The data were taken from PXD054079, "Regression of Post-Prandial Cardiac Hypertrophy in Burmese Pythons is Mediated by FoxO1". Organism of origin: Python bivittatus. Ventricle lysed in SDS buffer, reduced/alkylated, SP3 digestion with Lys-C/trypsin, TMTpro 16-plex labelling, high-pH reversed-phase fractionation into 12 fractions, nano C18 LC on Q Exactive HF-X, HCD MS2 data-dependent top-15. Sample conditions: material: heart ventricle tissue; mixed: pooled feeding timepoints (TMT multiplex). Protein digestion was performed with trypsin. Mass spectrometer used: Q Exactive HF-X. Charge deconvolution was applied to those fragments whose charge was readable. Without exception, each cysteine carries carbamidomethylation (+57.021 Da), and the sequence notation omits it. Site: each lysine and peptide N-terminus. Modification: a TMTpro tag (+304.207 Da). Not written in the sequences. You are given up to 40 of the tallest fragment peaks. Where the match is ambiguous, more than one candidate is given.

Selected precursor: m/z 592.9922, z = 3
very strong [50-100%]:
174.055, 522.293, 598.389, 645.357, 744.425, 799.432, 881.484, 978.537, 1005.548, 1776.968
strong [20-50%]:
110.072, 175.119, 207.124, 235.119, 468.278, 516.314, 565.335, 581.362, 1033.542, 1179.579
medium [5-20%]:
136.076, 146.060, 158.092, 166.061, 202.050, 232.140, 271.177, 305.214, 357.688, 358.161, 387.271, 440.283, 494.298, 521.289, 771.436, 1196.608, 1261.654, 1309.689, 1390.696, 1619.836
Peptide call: YLW(diox)PHVEEVLR
Probability correct: 90%
PTMs: dioxidation on W3; Chemical formula: C77[13C]7H126N18[15N]2O22; Theoretical neutral mass: 1775.9531 Da; Mass error: +0.9 ppm; Intensity explained: 76%; Backbone bonds with an ion: 9 of 10; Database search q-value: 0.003; Protein: Cytochrome b-c1 complex subunit 7 (LOC103067615, A0A9F2NWJ1); Precursor neutral mass: 1775.955 Da; Order not shown by the fragments: V9-L10
Fragment annotation: 978.537 (y8) | 744.425 (y6) | 1776.968 (precursor) | 799.432 (b3) | 645.357 (y5) | 1005.548 (a5) | 881.484 (y7) | 207.124 (internal-PH-CO) | 175.119 (y1) | 468.278 (b1) | 110.072 (Imm-H) | 581.362 (b2) | 1179.579 (y9-NH3) | 235.119 (internal-PH) | 1033.542 (b5) | 516.314 (y4) | 1309.689 (y10) | 1390.696 (b8) | 771.436 (a3) | 387.271 (y3) | 358.161 (internal-VEE) | 1261.654 (b7) | 136.076 (Imm-Y) | 305.214 (whole tag) | 271.177 (y2-NH3) | 158.092 (y1-NH3) | 440.283 (a1) | 1196.608 (y9)